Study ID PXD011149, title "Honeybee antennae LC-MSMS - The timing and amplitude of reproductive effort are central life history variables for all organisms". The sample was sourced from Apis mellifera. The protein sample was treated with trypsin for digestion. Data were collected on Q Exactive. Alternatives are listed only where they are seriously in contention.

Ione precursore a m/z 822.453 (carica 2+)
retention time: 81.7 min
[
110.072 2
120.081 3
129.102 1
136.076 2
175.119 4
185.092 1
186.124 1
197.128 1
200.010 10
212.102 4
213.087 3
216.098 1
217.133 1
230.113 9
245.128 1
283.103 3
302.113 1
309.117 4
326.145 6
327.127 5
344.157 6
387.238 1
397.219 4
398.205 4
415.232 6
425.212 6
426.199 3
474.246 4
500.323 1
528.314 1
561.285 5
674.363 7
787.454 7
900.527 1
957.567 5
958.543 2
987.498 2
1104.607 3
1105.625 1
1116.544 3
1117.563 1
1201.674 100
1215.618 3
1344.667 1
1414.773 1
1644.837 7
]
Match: QTNVPFGLIISPMAR
Probability correct: 0.99
Close rivals: n/a
Mods: none
Calculated monoisotopic mass: 1642.8865 Da
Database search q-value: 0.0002
Protein match: Protein transport protein Sec24C (LOC409439, A0A7M7MSD0)
Protein's organism: Apis mellifera
Measured neutral mass: 1642.891 Da
Peak annotations: 1201.674 y11, 230.113 b2, 787.454 y7, 674.363 y6, 344.157 b3, 425.212 b4-H2O, 415.232 internal-PFGL, 326.145 b3-H2O, 957.567 y9, 327.127 b3-NH3, 561.285 y5, 474.246 y4, 212.102 b2-H2O, 175.119 y1, 1104.607 y10, 426.199 b4-NH3, 213.087 b2-NH3, 120.081 Imm-F, 528.314 internal-PFGLI, 900.527 y8, 185.092 internal-SP, 217.133 internal-PF-CO, 245.128 internal-PF, 216.098 internal-TN, 1414.773 y13, 197.128 internal-VP